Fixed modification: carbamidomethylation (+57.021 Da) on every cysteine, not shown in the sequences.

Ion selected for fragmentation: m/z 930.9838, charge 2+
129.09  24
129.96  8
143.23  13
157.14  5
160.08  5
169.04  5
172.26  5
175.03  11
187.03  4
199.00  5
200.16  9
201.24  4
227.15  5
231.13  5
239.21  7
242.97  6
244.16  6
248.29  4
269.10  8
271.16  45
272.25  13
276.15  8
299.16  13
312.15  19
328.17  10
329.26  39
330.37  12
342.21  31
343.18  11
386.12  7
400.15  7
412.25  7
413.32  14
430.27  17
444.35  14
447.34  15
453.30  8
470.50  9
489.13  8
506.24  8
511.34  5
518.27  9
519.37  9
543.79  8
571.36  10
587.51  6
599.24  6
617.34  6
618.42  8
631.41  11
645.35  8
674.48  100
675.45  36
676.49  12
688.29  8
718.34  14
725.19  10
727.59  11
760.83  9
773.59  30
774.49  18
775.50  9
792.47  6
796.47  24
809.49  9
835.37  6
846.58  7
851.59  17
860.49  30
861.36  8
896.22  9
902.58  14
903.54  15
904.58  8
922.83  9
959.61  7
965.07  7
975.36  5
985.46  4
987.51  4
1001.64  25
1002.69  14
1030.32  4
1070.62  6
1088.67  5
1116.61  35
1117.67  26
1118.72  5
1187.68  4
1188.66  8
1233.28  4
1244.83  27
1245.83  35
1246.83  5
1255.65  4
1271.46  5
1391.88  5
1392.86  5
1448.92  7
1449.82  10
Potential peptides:
1) AAQAAGFKDVEVPFTPGR: firm
Modifications: none; Monoisotopic mass: 1859.9530 Da; Mass error: +0.0 ppm; Explained intensity: 51%; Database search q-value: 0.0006; Measured neutral mass: 1859.953 Da
Peak identities:
b2	143.23
y1-H2O	157.14
b3	271.16
y3-NH3	312.15
y3	329.26
b4	342.21
y4-H2O	412.25
b5	413.32
y4	430.27
b6-NH3	453.30
b7	617.34
y6	674.48
y6 iso1	675.45
y13++	725.19
b8-H2O	727.59
y7	773.59
y7 iso1	774.49
b9	860.49
b9 iso1	861.36
y8	902.58
b10	959.61
y9	1001.64
y9 iso1	1002.69
b11-H2O	1070.62
b11	1088.67
y10	1116.61
y10 iso1	1117.67
b12	1187.68
y11	1244.83
y12	1391.88
y12 iso1	1392.86
y13	1448.92

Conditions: Taxon: Fusarium oxysporum f. sp. lycopersici 4287. Conditions of this sample: strain: 4287; extract: secreted proteins, 3 kDa cutoff concentrate, in-gel trypsin digest. Digestion: trypsin. Instrument | LTQ Orbitrap Elite. Fragment m/z values are accurate only to about 0.5.